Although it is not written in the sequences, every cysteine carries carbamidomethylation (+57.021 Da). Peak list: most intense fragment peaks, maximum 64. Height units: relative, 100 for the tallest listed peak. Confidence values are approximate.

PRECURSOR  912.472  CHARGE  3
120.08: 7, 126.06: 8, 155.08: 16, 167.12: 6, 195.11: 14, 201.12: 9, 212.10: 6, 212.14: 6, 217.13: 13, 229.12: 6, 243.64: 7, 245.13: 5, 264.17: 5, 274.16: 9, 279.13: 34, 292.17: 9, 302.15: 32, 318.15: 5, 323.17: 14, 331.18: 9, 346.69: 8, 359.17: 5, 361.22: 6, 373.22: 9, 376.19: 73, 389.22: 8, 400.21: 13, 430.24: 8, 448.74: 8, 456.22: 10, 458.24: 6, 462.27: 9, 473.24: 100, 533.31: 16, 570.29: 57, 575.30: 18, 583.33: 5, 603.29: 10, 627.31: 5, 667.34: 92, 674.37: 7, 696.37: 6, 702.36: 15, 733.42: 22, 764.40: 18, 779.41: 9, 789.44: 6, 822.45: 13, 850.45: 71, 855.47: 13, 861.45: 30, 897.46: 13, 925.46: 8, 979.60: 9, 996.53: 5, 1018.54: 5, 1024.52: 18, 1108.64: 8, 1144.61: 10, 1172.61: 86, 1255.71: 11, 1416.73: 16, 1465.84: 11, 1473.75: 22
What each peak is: 279.13 [y2+ +PY]; 376.19 [y3+ +P]; 473.24 [y4+ +P]; 570.29 [y5+ +P]; 667.34 [y6+ +P]; 764.40 [y7+ +P]; 861.45 [y8+ +P]; 155.08 [b2+ +GP]; 318.15 [b3+ +Y]; 779.41 [b8+]; 850.45 [b9+ +A]; 1172.61 [b12+ +PPQ]; 1416.73 [b14+ +PF]; 1473.75 [b15+ +G]; 822.45 [a9+]; 1144.61 [a12+]; 167.12 [internal PP-CO]; 195.11 [internal PP]; 212.10 [internal GPG]; 217.13 [internal PF-CO]; 245.13 [internal PF]; 292.17 [internal PPP]; 302.15 [internal PFG]; 323.17 [internal PPQ]; 359.17 [internal FGPG]; 389.22 [internal PPPP]; 456.22 [internal PFGPG]; 462.27 [internal PPGPL]; 533.31 [internal PPGPLA]; 583.33 [internal PPPPPP]; 603.29 [internal PFGPGF]; 120.08 [Imm-F]
Candidate: GPYPPGPLAPPQPFGPGFVPPPPPPPY isolated at M+1
Reliability: 90%
Protein match: Submaxillary gland androgen-regulated protein 3B (SMR3B, P02814)
Neutral mass: 2734.394 Da (M+1 peak)

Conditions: The origin of the sample is Homo sapiens. Sample details: material: stimulated saliva; extract: LysC and trypsin digest; method: nano-LC C18 reversed phase, Q Exactive HF, top12 DDA HCD. Fragmented by HCD.